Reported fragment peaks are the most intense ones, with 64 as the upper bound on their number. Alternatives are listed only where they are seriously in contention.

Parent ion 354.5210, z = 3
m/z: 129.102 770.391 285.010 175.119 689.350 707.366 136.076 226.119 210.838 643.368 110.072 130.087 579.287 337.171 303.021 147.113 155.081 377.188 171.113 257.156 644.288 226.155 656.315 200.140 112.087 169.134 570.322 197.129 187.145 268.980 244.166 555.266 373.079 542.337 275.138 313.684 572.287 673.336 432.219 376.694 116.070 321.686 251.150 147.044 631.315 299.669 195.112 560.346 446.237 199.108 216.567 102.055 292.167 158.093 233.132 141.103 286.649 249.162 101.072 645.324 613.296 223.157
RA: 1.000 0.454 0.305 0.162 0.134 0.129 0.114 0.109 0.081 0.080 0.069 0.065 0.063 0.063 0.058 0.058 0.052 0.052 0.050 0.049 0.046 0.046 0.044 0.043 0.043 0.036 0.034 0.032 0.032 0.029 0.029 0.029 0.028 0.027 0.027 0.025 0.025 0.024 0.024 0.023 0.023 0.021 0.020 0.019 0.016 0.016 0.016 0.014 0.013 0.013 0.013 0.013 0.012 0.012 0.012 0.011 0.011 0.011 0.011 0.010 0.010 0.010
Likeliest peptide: YKPTSN[Ammonia-loss]GRR
Posterior probability: 0.40
Alternative assignments: anything else - 0.60
Precursor neutral mass: 1060.541 Da
Fragment matches:
112.087	immonium R-NH3
136.076	immonium Y
158.093	y1-NH3
175.119	y1
195.112	b3++
275.138	b2-NH3
286.649	y5++
292.167	b2
337.171	y6++
376.694	y7-H2O++
377.188	y7-NH3++
555.266	y5-NH3
572.287	y5
673.336	y6
770.391	y7

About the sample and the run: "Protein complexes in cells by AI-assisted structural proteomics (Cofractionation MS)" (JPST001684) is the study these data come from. The sample was prepared from Bacillus subtilis subsp. subtilis str. 168. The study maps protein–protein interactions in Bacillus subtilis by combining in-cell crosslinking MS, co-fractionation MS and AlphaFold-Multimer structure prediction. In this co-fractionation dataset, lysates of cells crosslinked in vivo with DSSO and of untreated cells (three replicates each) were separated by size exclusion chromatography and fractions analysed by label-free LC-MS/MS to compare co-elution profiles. The sample: strain: 168. Proteins were digested with trypsin. Spectrometer: Q Exactive.